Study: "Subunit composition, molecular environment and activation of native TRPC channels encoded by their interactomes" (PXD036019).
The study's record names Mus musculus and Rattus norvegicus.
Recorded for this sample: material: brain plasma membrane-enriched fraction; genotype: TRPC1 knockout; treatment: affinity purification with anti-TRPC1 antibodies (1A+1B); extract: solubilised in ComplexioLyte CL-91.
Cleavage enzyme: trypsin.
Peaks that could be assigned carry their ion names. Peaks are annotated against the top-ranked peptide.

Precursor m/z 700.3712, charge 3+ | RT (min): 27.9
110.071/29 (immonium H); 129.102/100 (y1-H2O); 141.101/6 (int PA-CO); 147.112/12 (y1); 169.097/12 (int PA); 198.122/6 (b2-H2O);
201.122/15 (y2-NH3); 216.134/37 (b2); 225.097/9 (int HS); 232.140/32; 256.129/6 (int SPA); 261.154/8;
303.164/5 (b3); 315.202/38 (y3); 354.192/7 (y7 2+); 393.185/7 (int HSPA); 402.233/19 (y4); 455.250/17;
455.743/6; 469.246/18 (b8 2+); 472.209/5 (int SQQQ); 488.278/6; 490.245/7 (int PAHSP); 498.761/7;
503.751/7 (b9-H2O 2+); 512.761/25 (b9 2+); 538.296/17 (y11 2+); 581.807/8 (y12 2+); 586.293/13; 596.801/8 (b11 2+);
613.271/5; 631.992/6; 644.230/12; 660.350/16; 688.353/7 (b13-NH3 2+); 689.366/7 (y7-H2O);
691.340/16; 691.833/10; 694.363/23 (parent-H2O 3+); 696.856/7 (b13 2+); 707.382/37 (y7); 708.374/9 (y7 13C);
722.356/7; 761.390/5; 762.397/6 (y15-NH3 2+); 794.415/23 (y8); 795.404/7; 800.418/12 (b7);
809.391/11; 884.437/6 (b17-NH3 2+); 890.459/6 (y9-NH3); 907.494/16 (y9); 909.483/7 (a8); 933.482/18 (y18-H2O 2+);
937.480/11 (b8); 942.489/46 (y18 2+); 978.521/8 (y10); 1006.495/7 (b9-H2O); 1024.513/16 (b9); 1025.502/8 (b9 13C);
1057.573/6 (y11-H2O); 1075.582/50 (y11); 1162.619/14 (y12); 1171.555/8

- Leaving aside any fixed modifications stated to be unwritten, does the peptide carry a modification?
  None to report.

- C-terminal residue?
  The residue is lysine (K).

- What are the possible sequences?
  SKSQQQLHSPALSPAHSPAK - secure, 99%

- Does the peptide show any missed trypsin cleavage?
  1 skipped, after K2.

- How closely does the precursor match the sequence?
  Calculated m/z: 700.3713; error: -0.1 ppm.